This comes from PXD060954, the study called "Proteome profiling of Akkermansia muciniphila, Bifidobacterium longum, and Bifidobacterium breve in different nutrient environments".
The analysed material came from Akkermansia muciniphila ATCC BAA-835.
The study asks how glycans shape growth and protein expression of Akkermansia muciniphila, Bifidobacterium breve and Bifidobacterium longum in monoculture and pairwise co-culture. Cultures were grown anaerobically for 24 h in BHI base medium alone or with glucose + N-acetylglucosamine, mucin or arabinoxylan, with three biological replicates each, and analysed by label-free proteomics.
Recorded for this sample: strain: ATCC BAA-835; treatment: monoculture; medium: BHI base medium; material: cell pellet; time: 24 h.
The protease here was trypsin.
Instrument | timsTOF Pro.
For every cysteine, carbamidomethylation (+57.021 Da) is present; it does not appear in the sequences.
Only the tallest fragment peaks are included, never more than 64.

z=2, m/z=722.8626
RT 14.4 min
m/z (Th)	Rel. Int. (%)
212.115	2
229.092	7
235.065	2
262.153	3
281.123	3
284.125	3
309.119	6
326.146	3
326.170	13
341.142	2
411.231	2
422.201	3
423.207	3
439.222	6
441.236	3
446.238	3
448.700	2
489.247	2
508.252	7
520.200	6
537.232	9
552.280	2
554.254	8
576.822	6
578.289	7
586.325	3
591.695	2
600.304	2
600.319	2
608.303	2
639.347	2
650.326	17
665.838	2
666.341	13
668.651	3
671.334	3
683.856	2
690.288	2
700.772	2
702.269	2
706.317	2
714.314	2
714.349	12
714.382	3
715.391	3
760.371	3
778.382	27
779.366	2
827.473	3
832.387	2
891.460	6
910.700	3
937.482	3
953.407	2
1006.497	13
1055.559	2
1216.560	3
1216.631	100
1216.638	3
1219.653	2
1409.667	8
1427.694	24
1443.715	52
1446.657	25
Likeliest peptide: NNPIDIQAAM(ox)VSR
Estimated probability: 99%
Other possibilities: nothing close
Modified residues: oxidation on M10 | Precursor error: -2.3 ppm | Backbone bonds with an ion: 9 of 12 | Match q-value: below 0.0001 | Protein match: Inosine-5'-monophosphate dehydrogenase (guaB, B2UQ38) | Residues: 72-84
Annotated peaks:
ion	m/z
y2	262.15
y4	508.25
y6	650.33
y7	778.38
y8	891.46
y8++	446.24
y9	1006.50
y11	1216.64
y12++	665.84
b2	229.09
b3	326.15
b4	439.22
b5	554.25
b9	937.48
y6-CH4SO	586.33
y7-CH4SO	714.38
y7-H2O	760.37
y8-CH4SO	827.47
y11-NH3++	600.30
b3-NH3	309.12
b4-NH3	422.20
b5-NH3	537.23
a4	411.23
parent-NH3++	714.35
internal PID	326.17